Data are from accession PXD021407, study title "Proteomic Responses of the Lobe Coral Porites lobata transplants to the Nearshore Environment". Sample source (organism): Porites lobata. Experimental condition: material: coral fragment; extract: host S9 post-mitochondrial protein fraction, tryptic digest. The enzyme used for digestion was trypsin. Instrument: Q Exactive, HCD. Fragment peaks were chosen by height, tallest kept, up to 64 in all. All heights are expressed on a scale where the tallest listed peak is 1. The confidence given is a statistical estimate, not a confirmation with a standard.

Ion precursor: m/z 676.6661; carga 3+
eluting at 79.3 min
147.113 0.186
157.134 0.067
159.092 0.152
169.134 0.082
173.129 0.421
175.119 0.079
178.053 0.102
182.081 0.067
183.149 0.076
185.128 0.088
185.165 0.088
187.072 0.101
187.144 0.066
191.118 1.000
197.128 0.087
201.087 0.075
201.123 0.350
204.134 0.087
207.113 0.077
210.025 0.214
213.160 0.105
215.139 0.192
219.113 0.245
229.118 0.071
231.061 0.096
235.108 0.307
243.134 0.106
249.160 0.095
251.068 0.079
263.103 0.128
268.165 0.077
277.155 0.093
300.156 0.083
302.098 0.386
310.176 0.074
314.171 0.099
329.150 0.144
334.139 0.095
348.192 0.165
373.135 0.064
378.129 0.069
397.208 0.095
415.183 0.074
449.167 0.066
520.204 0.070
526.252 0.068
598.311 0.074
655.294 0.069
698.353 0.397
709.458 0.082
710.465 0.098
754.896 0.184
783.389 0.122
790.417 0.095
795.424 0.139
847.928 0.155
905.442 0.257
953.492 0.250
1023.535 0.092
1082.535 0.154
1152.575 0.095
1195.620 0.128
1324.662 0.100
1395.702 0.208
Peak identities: no ion series assigned
Hits: no peptide assigned
Measured neutral mass: 2026.976 Da